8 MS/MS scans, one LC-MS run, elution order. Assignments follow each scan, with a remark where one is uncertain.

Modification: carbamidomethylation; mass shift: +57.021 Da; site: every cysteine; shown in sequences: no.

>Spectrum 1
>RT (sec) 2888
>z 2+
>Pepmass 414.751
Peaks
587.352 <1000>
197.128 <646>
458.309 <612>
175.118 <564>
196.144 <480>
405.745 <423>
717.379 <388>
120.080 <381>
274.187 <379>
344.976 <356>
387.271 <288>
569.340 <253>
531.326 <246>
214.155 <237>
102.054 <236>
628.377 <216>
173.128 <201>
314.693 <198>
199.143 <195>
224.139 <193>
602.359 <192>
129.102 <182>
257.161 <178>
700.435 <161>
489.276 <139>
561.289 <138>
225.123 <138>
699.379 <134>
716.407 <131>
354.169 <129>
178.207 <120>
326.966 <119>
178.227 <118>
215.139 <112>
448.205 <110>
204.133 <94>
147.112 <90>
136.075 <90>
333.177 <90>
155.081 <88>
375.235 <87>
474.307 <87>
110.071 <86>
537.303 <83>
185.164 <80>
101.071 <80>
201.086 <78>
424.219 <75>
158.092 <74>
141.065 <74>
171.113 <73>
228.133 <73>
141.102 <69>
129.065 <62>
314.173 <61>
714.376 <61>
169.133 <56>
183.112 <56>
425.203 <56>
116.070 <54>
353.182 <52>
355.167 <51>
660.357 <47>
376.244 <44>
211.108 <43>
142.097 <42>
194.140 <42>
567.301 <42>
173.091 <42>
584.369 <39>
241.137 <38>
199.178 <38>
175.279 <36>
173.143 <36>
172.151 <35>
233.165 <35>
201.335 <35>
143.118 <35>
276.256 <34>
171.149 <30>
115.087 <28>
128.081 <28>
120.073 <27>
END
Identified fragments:
y1 +R: 175.118
y2 +V: 274.187
y3 +I: 387.271
y4 +A: 458.309
y5 +E: 587.352
y6 +L: 700.435
y1-NH3: 158.092
y2-NH3: 257.161
y5-H2O: 569.340
b2-H2O: 224.139
b2-NH3: 225.123
b3-H2O: 353.182
b3-NH3: 354.169
b4-H2O: 424.219
b4-NH3: 425.203
b5-H2O: 537.303
a1: 101.071
a2: 214.155
prec-H2O++: 405.745
int(EA-CO): 173.091
int(EA): 201.086
int(LEA): 314.173
imm. E: 102.054
Ranking:
1) QLEAIVR | confident

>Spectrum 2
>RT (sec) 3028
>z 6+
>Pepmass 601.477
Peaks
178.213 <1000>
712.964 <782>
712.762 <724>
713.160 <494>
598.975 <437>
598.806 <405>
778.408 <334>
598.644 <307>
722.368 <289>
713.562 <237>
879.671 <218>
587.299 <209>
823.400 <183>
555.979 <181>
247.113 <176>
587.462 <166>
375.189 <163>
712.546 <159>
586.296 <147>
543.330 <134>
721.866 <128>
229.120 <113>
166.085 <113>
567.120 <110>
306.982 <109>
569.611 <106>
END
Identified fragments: no ion series assigned
Ranking: unidentified

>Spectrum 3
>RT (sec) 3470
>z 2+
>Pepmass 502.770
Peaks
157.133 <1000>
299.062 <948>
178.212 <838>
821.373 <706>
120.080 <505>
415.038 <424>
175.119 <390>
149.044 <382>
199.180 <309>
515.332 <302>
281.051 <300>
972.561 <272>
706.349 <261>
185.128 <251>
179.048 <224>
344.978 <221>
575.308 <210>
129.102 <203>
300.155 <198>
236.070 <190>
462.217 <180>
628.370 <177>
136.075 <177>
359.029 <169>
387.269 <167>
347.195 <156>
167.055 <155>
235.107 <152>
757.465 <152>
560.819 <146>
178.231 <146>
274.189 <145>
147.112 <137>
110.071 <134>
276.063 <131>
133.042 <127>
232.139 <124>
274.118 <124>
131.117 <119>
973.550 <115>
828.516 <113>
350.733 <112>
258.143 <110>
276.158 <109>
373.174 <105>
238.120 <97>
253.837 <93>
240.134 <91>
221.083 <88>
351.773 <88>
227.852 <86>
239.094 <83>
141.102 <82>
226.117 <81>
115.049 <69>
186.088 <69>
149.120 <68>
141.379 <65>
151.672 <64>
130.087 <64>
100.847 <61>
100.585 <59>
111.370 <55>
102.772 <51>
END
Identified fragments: no ion series assigned
Ranking: no reliable match

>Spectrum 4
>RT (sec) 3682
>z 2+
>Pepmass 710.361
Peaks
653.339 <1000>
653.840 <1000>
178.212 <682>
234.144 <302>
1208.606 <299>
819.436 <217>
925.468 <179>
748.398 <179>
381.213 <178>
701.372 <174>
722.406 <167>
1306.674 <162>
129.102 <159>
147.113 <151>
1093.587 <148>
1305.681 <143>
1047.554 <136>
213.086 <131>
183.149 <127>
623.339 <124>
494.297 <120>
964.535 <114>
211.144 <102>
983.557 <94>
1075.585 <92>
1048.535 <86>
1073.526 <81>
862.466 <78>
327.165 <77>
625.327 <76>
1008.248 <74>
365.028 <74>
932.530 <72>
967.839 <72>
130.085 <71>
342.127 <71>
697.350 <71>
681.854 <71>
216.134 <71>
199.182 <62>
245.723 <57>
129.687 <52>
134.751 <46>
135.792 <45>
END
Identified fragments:
y1 +K: 147.113
y7: 748.398
y8 +A: 819.436
y9 +I: 932.530
y10 +D: 1047.554
y1-H2O: 129.102
y1-NH3: 130.085
y10-CH4SO: 983.557
Ranking:
1) ESGVDIAAGNM(ox)LVK | probable

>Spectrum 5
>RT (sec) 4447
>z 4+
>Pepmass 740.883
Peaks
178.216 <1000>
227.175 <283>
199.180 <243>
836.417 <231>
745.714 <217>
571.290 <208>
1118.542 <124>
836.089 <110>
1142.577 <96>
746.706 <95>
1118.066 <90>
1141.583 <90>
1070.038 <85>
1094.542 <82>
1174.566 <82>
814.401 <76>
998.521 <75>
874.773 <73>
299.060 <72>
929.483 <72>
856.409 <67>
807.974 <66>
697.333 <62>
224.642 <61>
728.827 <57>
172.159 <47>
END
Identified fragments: no ion series assigned
Ranking: no peptide assigned

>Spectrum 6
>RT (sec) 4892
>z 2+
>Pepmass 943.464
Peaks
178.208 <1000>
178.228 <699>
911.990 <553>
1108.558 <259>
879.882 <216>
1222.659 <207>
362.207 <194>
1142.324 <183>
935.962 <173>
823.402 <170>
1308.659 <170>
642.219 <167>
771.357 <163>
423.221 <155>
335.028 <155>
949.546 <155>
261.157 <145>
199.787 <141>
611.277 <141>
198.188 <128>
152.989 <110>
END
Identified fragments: no ion series assigned
Ranking: unknown

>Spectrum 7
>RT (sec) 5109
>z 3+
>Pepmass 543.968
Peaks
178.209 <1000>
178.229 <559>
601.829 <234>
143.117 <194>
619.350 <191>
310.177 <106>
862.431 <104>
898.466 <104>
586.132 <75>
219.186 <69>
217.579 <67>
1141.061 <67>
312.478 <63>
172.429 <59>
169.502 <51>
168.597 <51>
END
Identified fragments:
y5: 619.350
y5++: 310.177
y10++: 601.829
b8: 898.466
a2: 143.117
Ranking:
1) GIEKPPFELPDFIK | possible

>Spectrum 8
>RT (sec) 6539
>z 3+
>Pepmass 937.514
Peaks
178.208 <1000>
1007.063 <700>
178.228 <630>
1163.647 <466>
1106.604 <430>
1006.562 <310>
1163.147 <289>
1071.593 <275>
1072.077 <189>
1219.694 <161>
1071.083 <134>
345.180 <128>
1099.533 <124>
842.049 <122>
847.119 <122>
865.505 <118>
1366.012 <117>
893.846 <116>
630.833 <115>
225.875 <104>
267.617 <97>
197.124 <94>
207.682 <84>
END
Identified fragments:
y18++: 1006.562
y19++ +E: 1071.083
y20++ +A: 1106.604
y21++ +L: 1163.147
y22++ +L: 1219.694
y18++ isotope: 1007.063
y19++ isotope: 1071.593
y21++ isotope: 1163.647
Ranking:
1) TGDVLLAEPADFESLLLSRPVLEGLR | possible

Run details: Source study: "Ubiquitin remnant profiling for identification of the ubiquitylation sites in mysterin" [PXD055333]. Derived from Homo sapiens. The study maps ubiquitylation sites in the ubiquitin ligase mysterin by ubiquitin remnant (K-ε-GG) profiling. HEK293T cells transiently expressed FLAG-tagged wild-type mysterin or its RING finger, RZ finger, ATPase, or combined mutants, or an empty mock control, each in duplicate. Sample conditions: strain: HEK293T; material: cells; genotype: mysterin RING finger and ATPase mutant (H4014N/K2426A/K2775A) overexpression; extract: K-ε-GG ubiquitin remnant peptide enrichment. The peptides result from digestion with trypsin. The instrument was Orbitrap Fusion Lumos, and the fragmentation method was HCD.